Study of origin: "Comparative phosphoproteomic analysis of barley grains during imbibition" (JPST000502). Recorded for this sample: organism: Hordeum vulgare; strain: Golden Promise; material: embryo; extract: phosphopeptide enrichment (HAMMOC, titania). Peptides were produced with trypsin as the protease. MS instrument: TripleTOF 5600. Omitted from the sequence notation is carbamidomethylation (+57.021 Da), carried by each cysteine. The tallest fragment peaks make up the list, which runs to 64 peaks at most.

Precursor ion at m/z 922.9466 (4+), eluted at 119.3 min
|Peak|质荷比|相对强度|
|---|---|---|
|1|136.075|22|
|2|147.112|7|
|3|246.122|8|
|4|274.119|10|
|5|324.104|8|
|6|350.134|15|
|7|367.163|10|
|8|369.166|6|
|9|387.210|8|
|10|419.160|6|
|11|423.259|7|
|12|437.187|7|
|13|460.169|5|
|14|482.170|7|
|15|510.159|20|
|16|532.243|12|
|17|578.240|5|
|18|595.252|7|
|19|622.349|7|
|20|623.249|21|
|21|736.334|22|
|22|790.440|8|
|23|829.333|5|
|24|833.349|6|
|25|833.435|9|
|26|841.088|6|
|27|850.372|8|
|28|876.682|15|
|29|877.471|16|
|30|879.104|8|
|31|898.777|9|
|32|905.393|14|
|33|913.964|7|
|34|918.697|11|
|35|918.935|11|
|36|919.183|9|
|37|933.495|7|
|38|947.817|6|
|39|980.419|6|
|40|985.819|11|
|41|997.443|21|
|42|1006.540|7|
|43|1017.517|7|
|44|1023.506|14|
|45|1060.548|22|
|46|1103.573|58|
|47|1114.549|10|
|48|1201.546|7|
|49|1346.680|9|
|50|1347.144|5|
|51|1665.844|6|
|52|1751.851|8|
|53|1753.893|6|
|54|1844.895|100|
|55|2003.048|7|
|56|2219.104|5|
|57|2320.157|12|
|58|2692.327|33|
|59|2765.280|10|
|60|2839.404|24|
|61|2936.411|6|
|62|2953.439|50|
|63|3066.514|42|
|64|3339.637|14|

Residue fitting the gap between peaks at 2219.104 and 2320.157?
They sit 101.053 apart, and that matches threonine (T) (residue mass 101.048).

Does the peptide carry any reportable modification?
None to report.

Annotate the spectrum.
- 147.112: y1
- 423.259: y3
- 622.349: y5
- 790.440: y7
- 877.471: y8
- 1103.573: y10
- 1665.844: y16
- 833.435: y16^2
- 933.495: y18^2
- 2003.048: y19
- 2219.104: y21
- 2320.157: y22
- 879.104: y25^3
- 2692.327: y26
- 1346.680: y26^2
- 2839.404: y27
- 2953.439: y28
- 3066.514: y29
- 1060.548: y30^3
- 3339.637: y31
- 1751.851: y32^2
- 350.134: b3
- 510.159: b4
- 623.249: b5
- 736.334: b6
- 850.372: b7
- 997.443: b8
- 387.210: y7-NH3^2
- 2936.411: y28-NH3
- 833.349: b7-NH3
- 980.419: b8-NH3
- 482.170: a4
- 595.252: a5
- 918.697: precursor-NH3^4
- 324.104: internal-YC
- 437.187: internal-YCL
- 136.075: imm(Y)

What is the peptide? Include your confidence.
DAYCLLNFGDSITTDHISPAGSIHPESPAAQYLK
Reliability: 0.99

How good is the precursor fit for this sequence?
The computed m/z is 922.9452; the error is therefore +1.6 ppm.